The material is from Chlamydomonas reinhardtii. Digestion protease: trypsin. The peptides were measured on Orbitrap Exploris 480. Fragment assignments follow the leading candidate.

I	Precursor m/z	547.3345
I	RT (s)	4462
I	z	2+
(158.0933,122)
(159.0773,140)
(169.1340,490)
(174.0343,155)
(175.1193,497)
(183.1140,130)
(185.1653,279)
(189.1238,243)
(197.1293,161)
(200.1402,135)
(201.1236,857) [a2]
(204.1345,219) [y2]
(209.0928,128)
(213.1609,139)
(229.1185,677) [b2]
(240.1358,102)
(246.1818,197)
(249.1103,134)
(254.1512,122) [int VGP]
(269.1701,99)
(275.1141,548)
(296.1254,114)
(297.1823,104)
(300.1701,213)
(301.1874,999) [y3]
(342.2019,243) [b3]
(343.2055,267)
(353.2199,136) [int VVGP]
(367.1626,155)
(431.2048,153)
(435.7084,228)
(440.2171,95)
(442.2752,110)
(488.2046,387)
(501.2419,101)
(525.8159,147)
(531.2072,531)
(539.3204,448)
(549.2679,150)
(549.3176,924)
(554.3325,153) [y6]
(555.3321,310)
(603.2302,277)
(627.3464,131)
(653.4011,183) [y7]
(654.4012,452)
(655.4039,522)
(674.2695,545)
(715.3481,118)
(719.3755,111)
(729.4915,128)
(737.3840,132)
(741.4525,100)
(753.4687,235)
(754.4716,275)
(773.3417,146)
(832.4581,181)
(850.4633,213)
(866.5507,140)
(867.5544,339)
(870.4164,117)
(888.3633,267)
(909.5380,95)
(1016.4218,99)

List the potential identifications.
- N[+0.9840]ILVVGPVPGK (almost certain)

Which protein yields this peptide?
Cytochrome f (petA, P23577), residues 142 to 152.